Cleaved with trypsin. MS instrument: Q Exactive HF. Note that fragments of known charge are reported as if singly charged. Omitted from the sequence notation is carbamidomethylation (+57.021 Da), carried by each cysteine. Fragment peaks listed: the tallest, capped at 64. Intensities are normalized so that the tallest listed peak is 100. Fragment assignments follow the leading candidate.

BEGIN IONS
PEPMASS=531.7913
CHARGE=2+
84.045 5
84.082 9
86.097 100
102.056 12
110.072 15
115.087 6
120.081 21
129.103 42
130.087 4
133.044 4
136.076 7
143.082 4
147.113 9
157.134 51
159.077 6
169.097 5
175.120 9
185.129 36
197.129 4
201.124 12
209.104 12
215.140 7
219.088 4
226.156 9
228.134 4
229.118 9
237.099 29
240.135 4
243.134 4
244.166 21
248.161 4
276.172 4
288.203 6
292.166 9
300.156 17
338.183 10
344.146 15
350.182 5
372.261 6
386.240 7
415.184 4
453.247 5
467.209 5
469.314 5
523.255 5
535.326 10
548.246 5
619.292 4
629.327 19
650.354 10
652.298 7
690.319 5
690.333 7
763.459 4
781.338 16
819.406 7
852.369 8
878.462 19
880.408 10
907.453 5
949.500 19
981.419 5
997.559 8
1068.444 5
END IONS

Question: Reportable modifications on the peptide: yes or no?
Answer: No, nothing to report.

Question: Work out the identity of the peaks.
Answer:
147.11: y1
244.17: y2
372.26: y3
535.33: y4
650.35: y5
878.46: y7
949.50: y8
185.13: b2
300.16: b3
129.10: y1-18
130.09: y1-17
226.16: y2-18
157.13: a2
201.12: internal-DL-28
229.12: internal-DL
292.17: internal-YK
344.15: internal-DLD
415.18: internal-ADLD
84.08: imm(K-17)
86.10: imm(L/I)
136.08: imm(Y)

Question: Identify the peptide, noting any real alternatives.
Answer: IADLDYKPK, probability 99%